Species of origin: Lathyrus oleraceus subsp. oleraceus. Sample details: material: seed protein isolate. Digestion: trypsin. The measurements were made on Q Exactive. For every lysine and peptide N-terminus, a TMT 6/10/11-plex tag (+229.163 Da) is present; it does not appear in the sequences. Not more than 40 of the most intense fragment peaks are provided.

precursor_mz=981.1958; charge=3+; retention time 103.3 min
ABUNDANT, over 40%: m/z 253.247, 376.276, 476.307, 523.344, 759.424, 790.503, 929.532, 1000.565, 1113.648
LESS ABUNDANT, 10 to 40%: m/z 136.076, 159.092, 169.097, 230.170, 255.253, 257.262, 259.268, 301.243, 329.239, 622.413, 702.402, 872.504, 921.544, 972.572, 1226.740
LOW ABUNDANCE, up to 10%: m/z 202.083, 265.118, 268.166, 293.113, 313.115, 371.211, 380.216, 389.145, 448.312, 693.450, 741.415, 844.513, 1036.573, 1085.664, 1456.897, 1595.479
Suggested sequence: VFPEGLGALIYENSWDMPAVFK (high)
PTMs: only the fixed ones
Formula: C134[13C]8H211N27[15N]2O36S
Theoretical neutral mass: 2940.5501 Da
Intensity explained: 85%
From protein: phosphoribosylformylglycinamidine cyclo-ligase (KIW84_071247, A0A9D4VI99)
Location: 311-332
Precursor neutral mass: 2940.566 Da
Fragment assignments: 136.076 [Imm-Y] | 159.092 [Imm-W] | 169.097 [int(PA)] | 202.083 [int(NS)] | 230.170 [intact tag] | 265.118 [int(YE-CO)] | 268.166 [int(PAV)] | 293.113 [int(YE)] | 301.243 [a1] | 329.239 [b1] | 376.276 [y1] | 389.145 [int(SWD)] | 448.312 [a2] | 476.307 [b2] | 523.344 [y2] | 622.413 [y3] | 693.450 [y4] | 702.402 [b4] | 741.415 [b5-H2O] | 759.424 [b5] | 790.503 [y5] | 844.513 [a6] | 872.504 [b6] | 921.544 [y6] | 929.532 [b7] | 972.572 [a8] | 1000.565 [b8] | 1036.573 [y7] | 1113.648 [b9] | 1226.740 [b10]